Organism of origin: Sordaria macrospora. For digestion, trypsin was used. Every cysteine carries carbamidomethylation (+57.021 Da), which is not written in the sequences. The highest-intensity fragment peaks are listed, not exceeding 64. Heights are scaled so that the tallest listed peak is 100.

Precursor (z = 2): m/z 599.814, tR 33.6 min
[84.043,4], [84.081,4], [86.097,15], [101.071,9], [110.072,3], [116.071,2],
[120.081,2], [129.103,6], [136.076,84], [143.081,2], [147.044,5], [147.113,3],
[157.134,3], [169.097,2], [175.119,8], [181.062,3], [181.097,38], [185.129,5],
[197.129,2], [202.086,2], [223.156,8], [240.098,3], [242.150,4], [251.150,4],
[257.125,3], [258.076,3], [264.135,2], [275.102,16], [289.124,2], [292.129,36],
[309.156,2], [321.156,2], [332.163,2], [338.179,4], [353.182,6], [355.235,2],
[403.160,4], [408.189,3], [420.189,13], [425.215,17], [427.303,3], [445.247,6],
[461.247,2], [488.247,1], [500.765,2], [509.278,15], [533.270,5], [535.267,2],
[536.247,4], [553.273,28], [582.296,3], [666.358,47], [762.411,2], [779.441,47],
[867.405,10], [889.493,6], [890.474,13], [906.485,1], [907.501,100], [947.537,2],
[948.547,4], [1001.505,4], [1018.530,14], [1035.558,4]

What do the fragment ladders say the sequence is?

The uncharged mass of the precursor at m/z 599.814 (2+) is 1197.613 Da.

For the y series, read from the C-terminus and start from water plus a proton (19.018):
y1 175.119: +156.101 = R
y2 338.179: +163.060 = Y
y3 425.215: +87.036 = S
y4 553.273: +128.058 = Q
y5 666.358: +113.085 = L/I
y6 779.441: +113.083 = L/I
y7 907.501: +128.060 = Q
y8 1035.558: +128.057 = Q
Between the last y ion and the whole peptide (MH+): 163.06 = Y

b ions in order from the N-terminus, measured from a proton (1.007):
b2 292.129: +291.122 = a gap that may be Q + Y (this step gives no order)
b3 420.189: +128.060 = Q
b4 533.270: +113.081 = L/I

The sequence assigned to this spectrum is YQQLLQSYR, and its computed mass is 1197.614 Da. Note that the steps do not separate L from I.

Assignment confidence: very high, 99%
Fragment ions:
84.043  imm. Q-NH3
86.097  imm. L/I
101.071  imm. Q
136.076  imm. Y
175.119  y1
242.150  QL internal
257.125  QQ internal
264.135  a2
275.102  b2-NH3
292.129  b2
321.156  y2-NH3
338.179  y2
355.235  QLL internal
403.160  b3-NH3
408.189  y3-NH3
420.189  b3
425.215  y3
445.247  y7-H2O 2+
509.278  y8-H2O 2+
533.270  b4
535.267  y4-H2O
536.247  y4-NH3
553.273  y4
666.358  y5
762.411  y6-NH3
779.441  y6
889.493  y7-H2O
890.474  y7-NH3
907.501  y7
1018.530  y8-NH3
1035.558  y8